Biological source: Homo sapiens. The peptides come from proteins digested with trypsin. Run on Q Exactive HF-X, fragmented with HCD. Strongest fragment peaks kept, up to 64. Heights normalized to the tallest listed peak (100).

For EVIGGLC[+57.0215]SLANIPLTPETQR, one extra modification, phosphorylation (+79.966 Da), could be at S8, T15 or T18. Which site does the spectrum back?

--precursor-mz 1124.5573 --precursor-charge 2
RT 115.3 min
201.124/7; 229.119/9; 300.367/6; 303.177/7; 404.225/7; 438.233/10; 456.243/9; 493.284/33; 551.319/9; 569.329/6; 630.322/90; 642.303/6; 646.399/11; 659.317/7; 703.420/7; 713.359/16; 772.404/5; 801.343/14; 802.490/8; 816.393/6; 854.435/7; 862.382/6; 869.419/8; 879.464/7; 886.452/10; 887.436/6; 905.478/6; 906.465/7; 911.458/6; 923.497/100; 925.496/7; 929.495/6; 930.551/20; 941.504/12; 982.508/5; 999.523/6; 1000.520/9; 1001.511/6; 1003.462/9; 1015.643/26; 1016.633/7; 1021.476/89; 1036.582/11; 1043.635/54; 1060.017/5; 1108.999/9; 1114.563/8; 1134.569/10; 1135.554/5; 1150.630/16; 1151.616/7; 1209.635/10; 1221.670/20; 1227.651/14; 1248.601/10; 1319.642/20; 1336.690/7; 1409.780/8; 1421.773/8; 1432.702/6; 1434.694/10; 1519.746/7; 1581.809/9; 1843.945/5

EVIGGLC[+57.0215]SLANIPLT[+79.9663]PETQR, with T15 as the site. With the modification on T15 there is a fit to y3 at 404.225 and y5 at 630.322; with it on T18 there is not. Ion(s) y8 at 1021.476, b12 at 1227.651 and y11 at 1319.642: match for T15, no match for S8.

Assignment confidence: secure, 99%
Assigned peaks: y8-H3PO4 (923.497) | y5 (630.322) | y8 (1021.476) | y11-H3PO4 (1221.670) | y11 (1319.642) | y6-H3PO4 (713.359) | y10-H3PO4 (1150.630) | b12 (1227.651) | y9-H3PO4 (1036.582) | b5-H2O (438.233) | b12-H2O (1209.635) | y10 (1248.601) | y9 (1134.569) | b10 (1000.520) | y14-H3PO4 (1581.809) | b6-H2O (551.319) | y8-H2O (1003.462) | b5 (456.243) | b2 (229.119) | y13-H3PO4 (1421.773) | b11 (1114.563) | y3 (404.225) | a2 (201.124) | y13 (1519.746) | y2 (303.177) | y18-H2O++ (1001.511) | b9-H2O (911.458) | b6 (569.329) | b8 (816.393) | y12 (1432.702) | b10-H2O (982.508) | y19++ (1060.017)